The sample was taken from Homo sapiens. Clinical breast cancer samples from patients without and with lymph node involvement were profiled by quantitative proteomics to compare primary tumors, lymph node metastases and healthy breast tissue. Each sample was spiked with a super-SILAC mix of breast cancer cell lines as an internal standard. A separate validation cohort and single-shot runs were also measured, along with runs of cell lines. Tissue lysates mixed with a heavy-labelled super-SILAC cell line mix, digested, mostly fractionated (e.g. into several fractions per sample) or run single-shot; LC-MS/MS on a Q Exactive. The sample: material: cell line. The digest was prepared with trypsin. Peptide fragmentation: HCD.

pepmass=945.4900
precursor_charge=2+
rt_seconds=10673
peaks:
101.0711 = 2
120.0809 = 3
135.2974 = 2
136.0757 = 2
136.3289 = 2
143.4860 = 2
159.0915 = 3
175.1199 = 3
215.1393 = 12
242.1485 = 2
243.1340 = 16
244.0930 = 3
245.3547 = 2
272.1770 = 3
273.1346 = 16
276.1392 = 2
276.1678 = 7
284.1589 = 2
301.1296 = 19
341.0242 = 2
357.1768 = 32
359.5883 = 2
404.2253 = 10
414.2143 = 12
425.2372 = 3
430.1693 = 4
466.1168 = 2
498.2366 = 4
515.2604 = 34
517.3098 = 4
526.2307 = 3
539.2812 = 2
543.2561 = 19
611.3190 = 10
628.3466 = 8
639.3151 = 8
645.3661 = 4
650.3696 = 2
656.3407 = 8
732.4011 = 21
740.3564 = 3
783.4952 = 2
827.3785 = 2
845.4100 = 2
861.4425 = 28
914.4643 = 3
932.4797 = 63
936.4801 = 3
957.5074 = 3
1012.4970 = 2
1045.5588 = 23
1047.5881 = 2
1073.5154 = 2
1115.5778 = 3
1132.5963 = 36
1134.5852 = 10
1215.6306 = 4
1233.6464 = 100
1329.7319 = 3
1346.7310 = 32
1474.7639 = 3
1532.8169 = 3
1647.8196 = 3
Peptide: LENWITSLAESQLQTR as its M+1 isotope
Confidence in the match: 0.90
Elemental formula: C82H133N23O28; Intensity explained: 88%
Ion assignments:
* 101.0711 = imm(Q)
* 159.0915 = imm(W)
* 175.1199 = y1
* 215.1393 = a2
* 242.1485 = QL internal
* 243.1340 = b2
* 244.0930 = EN internal
* 273.1346 = NW-CO internal
* 276.1678 = y2
* 301.1296 = NW internal
* 357.1768 = b3
* 404.2253 = y3
* 414.2143 = NWI internal
* 430.1693 = ENW internal
* 515.2604 = a4
* 517.3098 = y4
* 526.2307 = b4-NH3
* 543.2561 = b4
* 628.3466 = y5-NH3
* 639.3151 = b5-NH3
* 645.3661 = y5
* 656.3407 = b5
* 732.4011 = y6
* 740.3564 = b6-NH3
* 861.4425 = y7
* 914.4643 = y8-H2O
* 932.4797 = y8
* 936.4801 = parent-NH3^2
* 957.5074 = b8
* 1045.5588 = y9
* 1115.5778 = y10-NH3
* 1132.5963 = y10
* 1215.6306 = y11-H2O
* 1233.6464 = y11
* 1346.7310 = y12
* 1532.8169 = y13